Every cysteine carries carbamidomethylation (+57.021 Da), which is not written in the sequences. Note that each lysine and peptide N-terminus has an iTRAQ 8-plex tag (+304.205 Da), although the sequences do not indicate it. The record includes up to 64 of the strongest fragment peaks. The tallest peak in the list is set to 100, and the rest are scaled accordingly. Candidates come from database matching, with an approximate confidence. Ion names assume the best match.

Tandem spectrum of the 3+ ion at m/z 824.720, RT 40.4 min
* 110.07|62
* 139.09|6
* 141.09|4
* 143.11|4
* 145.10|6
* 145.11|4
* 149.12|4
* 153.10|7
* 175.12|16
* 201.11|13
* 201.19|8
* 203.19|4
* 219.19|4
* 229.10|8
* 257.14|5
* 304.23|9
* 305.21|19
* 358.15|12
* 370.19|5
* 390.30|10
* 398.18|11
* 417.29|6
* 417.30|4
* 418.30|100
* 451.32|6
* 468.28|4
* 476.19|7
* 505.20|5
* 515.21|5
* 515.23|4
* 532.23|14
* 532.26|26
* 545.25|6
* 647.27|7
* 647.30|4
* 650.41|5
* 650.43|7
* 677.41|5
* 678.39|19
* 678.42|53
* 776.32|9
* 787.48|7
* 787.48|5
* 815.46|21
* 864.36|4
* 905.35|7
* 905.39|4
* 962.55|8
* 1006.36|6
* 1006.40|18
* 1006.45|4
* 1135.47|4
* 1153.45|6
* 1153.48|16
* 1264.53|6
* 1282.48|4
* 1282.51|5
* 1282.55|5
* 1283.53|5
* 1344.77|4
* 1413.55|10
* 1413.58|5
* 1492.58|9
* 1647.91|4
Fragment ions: 175.12 (y1 +R) | 532.26 (y4 +NQD) | 647.27 (y5 +D) | 776.32 (y6 +E) | 905.35 (y7 +E) | 1006.40 (y8 +T) | 1153.48 (y9 +F) | 1282.51 (y10 +E) | 1413.55 (y11 +M) | 418.30 (b1 +I) | 678.42 (b3 +PY) | 815.46 (b4 +H) | 962.55 (b5 +F) | 1135.47 (y9-H2O) | 1264.53 (y10-H2O) | 1492.58 (y12-H2O) | 390.30 (a1) | 650.41 (a3) | 787.48 (a4) | 229.10 (internal-PM) | 398.18 (internal-PYH) | 545.25 (internal-PYHF) | 110.07 (immonium H) | 305.21 (intact tag)
Best hit: IPYHFPMEFTEEDNQDR
Reliability: 99%
Molecular formula: C103[13C]7H158N27[15N]O35S; Share of listed intensity explained: 65%; Backbone bonds with an ion: 13 of 16; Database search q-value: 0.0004; Species: Felis catus; Measured neutral mass: 2471.138 Da; Order not fixed by the main ion series: P2-Y3, N14-D16

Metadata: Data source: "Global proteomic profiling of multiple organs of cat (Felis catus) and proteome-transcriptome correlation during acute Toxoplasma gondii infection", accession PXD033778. The sample was taken from Felis catus. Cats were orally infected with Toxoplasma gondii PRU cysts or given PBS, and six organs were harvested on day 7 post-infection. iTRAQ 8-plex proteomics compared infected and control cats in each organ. Sample conditions: time: 7 days post-infection. enzyme=trypsin. For these measurements the instrument was TripleTOF 5600.